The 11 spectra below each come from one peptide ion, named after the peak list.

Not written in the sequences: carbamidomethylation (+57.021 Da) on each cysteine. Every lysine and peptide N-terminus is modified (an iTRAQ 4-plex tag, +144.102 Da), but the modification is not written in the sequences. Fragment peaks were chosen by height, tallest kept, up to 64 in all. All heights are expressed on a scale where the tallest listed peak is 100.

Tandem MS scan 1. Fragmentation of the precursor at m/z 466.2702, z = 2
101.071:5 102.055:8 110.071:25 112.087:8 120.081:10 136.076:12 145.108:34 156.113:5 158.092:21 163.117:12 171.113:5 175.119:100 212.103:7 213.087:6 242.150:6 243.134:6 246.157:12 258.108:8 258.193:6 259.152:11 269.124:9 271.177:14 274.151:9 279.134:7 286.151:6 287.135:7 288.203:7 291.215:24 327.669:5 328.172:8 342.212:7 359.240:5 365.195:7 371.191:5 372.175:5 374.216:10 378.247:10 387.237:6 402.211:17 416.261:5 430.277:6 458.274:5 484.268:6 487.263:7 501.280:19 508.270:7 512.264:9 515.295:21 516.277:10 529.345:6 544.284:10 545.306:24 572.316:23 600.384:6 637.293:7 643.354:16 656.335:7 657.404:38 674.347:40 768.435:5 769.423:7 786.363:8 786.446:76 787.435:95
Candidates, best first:
- IEAGIER [0.95]
Modifications: only the fixed ones
Peak labels: 175.12 [y1] | 545.31 [y5] | 674.35 [y6] | 258.19 [b1] | 387.24 [b2] | 458.27 [b3] | 515.30 [b4] | 158.09 [y1-NH3] | 286.15 [y2-H2O] | 287.14 [y2-NH3] | 656.34 [y6-H2O] | 359.24 [a2] | 430.28 [a3] | 242.15 [int AGI] | 258.11 [int EAG] | 371.19 [int EAGI] | 102.06 [immonium E] | 112.09 [immonium R-NH3] | 145.11 [cleaved tag]

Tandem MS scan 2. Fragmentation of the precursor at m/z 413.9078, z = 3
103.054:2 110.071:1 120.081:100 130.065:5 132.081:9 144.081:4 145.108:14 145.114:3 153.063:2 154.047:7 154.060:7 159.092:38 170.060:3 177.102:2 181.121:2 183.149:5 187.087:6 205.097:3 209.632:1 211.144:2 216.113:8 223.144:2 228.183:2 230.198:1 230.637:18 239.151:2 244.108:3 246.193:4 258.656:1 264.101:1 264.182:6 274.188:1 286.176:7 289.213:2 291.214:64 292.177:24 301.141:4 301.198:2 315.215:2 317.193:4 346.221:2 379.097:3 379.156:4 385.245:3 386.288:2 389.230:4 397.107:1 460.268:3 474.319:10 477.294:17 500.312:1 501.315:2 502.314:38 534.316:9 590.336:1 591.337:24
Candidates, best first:
- FPLFGGWK [0.99]
Modifications: only the fixed ones
Peak labels: 291.21 [y1] | 477.29 [y2] | 239.15 [y2^2+] | 534.32 [y3] | 591.34 [y4] | 292.18 [b1] | 389.23 [b2] | 502.31 [b3] | 274.19 [y1-NH3] | 460.27 [y2-NH3] | 230.64 [y2-NH3^2+] | 264.18 [a1] | 474.32 [a3] | 177.10 [int FG-CO] | 183.15 [int PL-CO] | 205.10 [int FG] | 211.14 [int PL] | 216.11 [int GW-CO] | 244.11 [int GW] | 120.08 [immonium F] | 159.09 [immonium W] | 145.11 [cleaved tag]

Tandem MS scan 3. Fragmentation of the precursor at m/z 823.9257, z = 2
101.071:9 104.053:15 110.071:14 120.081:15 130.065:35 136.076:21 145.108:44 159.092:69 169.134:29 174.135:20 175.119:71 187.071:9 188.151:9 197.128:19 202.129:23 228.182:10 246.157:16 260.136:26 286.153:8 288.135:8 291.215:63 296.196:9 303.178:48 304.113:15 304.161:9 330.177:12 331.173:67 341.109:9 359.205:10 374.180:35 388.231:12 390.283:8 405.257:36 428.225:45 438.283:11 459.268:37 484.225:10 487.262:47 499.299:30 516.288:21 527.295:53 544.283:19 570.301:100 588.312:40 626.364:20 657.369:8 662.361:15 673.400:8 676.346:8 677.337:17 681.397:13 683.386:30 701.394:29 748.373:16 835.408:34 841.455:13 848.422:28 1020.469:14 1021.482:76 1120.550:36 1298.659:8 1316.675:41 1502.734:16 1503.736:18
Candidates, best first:
- GEPVVWSASGWTAR [0.99]
Modifications: only the fixed ones
Peak labels: 175.12 [y1] | 246.16 [y2] | 677.34 [y6] | 748.37 [y7] | 835.41 [y8] | 1021.48 [y9] | 1120.55 [y10] | 1316.68 [y12] | 202.13 [b1] | 331.17 [b2] | 428.23 [b3] | 527.30 [b4] | 626.36 [b5] | 330.18 [y3-NH3] | 1298.66 [y12-H2O] | 174.14 [a1] | 303.18 [a2] | 499.30 [a4] | 169.13 [int PV-CO] | 197.13 [int PV] | 286.15 [int VW] | 288.14 [int WT] | 296.20 [int PVV] | 159.09 [immonium W] | 145.11 [cleaved tag]

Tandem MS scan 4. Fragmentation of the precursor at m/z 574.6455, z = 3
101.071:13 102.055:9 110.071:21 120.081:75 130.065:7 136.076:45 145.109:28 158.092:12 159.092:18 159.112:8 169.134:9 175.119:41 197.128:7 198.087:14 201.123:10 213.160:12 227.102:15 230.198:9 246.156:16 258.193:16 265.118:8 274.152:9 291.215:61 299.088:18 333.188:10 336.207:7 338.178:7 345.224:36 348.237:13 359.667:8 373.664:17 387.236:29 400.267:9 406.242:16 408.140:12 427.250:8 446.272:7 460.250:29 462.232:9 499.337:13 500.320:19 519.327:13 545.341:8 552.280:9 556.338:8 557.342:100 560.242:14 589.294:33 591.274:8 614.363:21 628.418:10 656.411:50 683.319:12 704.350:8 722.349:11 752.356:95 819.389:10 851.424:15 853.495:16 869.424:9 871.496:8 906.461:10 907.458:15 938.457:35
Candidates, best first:
- LEIGVQSVYEDVAR [0.99]
Modifications: only the fixed ones
Peak labels: 175.12 [y1] | 246.16 [y2] | 345.22 [y3] | 460.25 [y4] | 589.29 [y5] | 752.36 [y6] | 851.42 [y7] | 938.46 [y8] | 258.19 [b1] | 387.24 [b2] | 500.32 [b3] | 557.34 [b4] | 656.41 [b5] | 871.50 [b7] | 158.09 [y1-NH3] | 853.50 [b7-H2O] | 230.20 [a1] | 628.42 [a5] | 408.14 [int YED] | 101.07 [immonium Q] | 102.06 [immonium E] | 136.08 [immonium Y] | 145.11 [cleaved tag]

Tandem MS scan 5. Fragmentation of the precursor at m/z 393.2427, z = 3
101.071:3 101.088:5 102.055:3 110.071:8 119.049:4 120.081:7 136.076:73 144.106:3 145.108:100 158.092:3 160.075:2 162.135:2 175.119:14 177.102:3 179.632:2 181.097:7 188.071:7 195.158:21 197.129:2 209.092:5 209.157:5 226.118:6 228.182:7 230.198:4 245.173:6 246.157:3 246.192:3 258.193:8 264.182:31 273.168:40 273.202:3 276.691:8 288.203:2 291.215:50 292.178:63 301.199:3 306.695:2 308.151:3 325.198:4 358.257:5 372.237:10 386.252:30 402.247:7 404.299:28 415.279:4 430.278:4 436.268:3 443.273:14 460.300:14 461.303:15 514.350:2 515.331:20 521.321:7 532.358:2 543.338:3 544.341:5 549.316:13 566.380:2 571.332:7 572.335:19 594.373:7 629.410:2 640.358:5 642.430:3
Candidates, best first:
- QIYPQLK [0.99]
Modifications: only the fixed ones
Peak labels: 291.22 [y1] | 404.30 [y2] | 532.36 [y3] | 629.41 [y4] | 273.17 [b1] | 386.25 [b2] | 549.32 [b3] | 273.20 [y1-H2O] | 514.35 [y3-H2O] | 515.33 [y3-NH3] | 306.70 [y4-NH3^2+] | 245.17 [a1] | 358.26 [a2] | 521.32 [a3] | 101.07 [immonium Q] | 136.08 [immonium Y] | 145.11 [cleaved tag]

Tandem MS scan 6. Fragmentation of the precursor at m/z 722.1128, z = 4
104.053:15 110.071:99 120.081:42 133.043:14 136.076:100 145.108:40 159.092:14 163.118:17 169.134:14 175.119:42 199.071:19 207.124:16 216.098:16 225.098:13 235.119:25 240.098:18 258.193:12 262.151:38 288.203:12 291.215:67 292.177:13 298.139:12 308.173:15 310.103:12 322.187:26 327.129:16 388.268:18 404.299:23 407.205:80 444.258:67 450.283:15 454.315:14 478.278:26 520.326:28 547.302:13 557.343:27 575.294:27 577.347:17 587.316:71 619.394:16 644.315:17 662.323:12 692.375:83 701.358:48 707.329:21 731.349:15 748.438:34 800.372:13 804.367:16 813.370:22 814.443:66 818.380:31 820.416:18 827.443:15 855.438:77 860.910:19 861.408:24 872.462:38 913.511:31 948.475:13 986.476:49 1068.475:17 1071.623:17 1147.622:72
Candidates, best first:
- FDPASSSYSLAMHSLPHVINPVESR [0.99]
Modifications: only the fixed ones
Peak labels: 175.12 [y1] | 262.15 [y2] | 587.32 [y5] | 701.36 [y6] | 814.44 [y7] | 913.51 [y8] | 1147.62 [y10] | 292.18 [b1] | 407.21 [b2] | 575.29 [b4] | 662.32 [b5] | 813.37 [b14^2+] | 644.32 [b5-H2O] | 731.35 [b6-H2O] | 818.38 [b7-H2O] | 1068.48 [b9-H2O] | 804.37 [b14-H2O^2+] | 860.91 [b15-H2O^2+] | 547.30 [a4] | 207.12 [int PH-CO] | 225.10 [int HS] | 235.12 [int PH] | 104.05 [immonium M] | 110.07 [immonium H] | 120.08 [immonium F] | 136.08 [immonium Y] | 145.11 [cleaved tag] | 861.41 [b15-H2O^2+ M+1]

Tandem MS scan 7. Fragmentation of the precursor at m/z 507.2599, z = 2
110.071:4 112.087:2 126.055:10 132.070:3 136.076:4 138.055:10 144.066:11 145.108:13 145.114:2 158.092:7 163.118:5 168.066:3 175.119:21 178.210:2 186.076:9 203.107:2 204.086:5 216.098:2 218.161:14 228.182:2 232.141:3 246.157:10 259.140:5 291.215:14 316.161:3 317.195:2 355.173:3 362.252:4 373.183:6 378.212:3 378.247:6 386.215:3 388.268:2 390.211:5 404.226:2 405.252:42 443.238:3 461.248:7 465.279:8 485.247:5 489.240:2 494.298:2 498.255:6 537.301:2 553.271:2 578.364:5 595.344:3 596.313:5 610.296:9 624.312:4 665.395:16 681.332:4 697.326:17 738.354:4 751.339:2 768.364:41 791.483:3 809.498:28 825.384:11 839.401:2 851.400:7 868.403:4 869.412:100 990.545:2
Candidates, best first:
- TASGYGGTR [0.99]
Modifications: only the fixed ones
Peak labels: 175.12 [y1] | 390.21 [y4] | 553.27 [y5] | 610.30 [y6] | 697.33 [y7] | 768.36 [y8] | 246.16 [b1] | 317.20 [b2] | 404.23 [b3] | 461.25 [b4] | 624.31 [b5] | 681.33 [b6] | 738.35 [b7] | 839.40 [b8] | 158.09 [y1-NH3] | 259.14 [y2-NH3] | 316.16 [y3-NH3] | 373.18 [y4-NH3] | 751.34 [y8-NH3] | 386.22 [b3-H2O] | 443.24 [b4-H2O] | 218.16 [a1] | 596.31 [a5] | 498.26 [prec-H2O^2+] | 216.10 [int ASG] | 112.09 [immonium R-NH3] | 136.08 [immonium Y] | 145.11 [cleaved tag]

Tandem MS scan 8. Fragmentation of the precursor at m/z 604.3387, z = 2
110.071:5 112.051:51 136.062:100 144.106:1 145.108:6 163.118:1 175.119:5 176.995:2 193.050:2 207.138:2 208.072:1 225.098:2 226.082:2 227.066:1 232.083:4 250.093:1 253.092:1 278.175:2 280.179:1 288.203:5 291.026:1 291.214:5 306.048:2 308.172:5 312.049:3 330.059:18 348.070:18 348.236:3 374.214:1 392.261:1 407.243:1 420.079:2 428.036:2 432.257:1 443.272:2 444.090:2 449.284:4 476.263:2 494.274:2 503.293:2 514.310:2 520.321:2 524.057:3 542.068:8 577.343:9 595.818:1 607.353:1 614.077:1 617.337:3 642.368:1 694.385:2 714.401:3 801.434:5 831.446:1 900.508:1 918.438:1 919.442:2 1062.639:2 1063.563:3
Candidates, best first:
- YVSHGATGK [0.99]
Modifications: only the fixed ones
Peak labels: 291.21 [y1] | 348.24 [y2] | 449.28 [y3] | 520.32 [y4] | 577.34 [y5] | 714.40 [y6] | 801.43 [y7] | 900.51 [y8] | 308.17 [b1] | 407.24 [b2] | 494.27 [b3] | 432.26 [y3-NH3] | 503.29 [y4-NH3] | 476.26 [b3-H2O] | 280.18 [a1] | 595.82 [prec-NH3^2+] | 110.07 [immonium H] | 145.11 [cleaved tag]

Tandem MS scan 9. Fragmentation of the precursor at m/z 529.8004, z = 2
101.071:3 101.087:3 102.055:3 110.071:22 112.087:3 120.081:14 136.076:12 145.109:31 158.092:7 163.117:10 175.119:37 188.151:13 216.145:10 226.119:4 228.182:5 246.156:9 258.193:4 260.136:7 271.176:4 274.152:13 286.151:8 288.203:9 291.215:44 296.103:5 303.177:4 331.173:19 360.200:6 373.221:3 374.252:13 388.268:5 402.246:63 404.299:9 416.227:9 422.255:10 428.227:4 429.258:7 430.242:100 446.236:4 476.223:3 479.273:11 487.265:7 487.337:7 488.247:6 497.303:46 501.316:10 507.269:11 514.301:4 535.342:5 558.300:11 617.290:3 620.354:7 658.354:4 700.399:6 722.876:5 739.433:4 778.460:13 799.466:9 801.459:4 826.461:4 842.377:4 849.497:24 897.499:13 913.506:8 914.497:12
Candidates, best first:
- DVSVPELR [0.90]
Modifications: only the fixed ones
Peak labels: 175.12 [y1] | 288.20 [y2] | 514.30 [y4] | 700.40 [y6] | 799.47 [y7] | 260.14 [b1] | 446.24 [b3] | 158.09 [y1-NH3] | 271.18 [y2-NH3] | 428.23 [b3-H2O] | 102.06 [immonium E] | 112.09 [immonium R-NH3] | 145.11 [cleaved tag]

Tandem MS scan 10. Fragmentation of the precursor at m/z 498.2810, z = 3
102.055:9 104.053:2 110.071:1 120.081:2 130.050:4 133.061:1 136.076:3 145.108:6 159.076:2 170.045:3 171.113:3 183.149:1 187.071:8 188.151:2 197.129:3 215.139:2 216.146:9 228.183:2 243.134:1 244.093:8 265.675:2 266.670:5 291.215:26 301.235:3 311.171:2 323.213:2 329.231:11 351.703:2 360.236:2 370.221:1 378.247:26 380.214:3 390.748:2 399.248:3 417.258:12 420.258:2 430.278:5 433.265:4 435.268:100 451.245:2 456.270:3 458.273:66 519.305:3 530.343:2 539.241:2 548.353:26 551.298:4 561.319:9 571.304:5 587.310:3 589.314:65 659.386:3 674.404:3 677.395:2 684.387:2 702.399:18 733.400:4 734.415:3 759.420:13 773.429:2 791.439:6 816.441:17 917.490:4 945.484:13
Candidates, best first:
- AIEMLGGELGSK [0.99]
Modifications: only the fixed ones
Peak labels: 291.22 [y1] | 378.25 [y2] | 435.27 [y3] | 548.35 [y4] | 677.40 [y5] | 734.42 [y6] | 791.44 [y7] | 216.15 [b1] | 329.23 [b2] | 458.27 [b3] | 589.31 [b4] | 702.40 [b5] | 759.42 [b6] | 816.44 [b7] | 945.48 [b8] | 360.24 [y2-H2O] | 417.26 [y3-H2O] | 530.34 [y4-H2O] | 265.68 [y4-H2O^2+] | 659.39 [y5-H2O] | 773.43 [y7-H2O] | 571.30 [b4-H2O] | 684.39 [b5-H2O] | 188.15 [a1] | 301.24 [a2] | 430.28 [a3] | 561.32 [a4] | 674.40 [a5] | 917.49 [a8] | 159.08 [int GE-CO] | 171.11 [int LG] | 187.07 [int GE] | 215.14 [int IE-CO] | 243.13 [int IE] | 244.09 [int GGE] | 102.06 [immonium E] | 104.05 [immonium M] | 145.11 [cleaved tag]

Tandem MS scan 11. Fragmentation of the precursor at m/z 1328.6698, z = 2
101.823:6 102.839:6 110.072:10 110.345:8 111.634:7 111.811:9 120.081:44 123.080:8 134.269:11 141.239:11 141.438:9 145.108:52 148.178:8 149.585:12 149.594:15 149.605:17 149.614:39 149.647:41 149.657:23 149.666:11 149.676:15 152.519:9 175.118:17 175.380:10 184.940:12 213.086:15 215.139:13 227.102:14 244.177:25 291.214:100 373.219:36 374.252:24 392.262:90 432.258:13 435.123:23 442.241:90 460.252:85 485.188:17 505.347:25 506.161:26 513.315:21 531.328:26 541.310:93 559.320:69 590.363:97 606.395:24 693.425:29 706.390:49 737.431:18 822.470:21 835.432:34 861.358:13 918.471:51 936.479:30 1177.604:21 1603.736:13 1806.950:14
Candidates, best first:
- VESVFETLVEDSPEEESTLTK [0.99]
Modifications: only the fixed ones
Peak labels: 291.21 [y1] | 392.26 [y2] | 505.35 [y3] | 606.40 [y4] | 693.43 [y5] | 822.47 [y6] | 1177.60 [y9] | 244.18 [b1] | 373.22 [b2] | 460.25 [b3] | 559.32 [b4] | 706.39 [b5] | 835.43 [b6] | 936.48 [b7] | 374.25 [y2-H2O] | 442.24 [b3-H2O] | 541.31 [b4-H2O] | 918.47 [b7-H2O] | 432.26 [a3] | 531.33 [a4] | 215.14 [int TL] | 227.10 [int PE] | 485.19 [int PEEE] | 120.08 [immonium F] | 145.11 [cleaved tag]

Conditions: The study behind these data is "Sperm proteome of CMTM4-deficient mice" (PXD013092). The biological material was derived from Mus musculus. Experimental condition: material: sperm; itraq mix: Cmtm4 knockout and wild type. Proteins were subjected to digestion with trypsin. Instrument for these spectra: Q Exactive.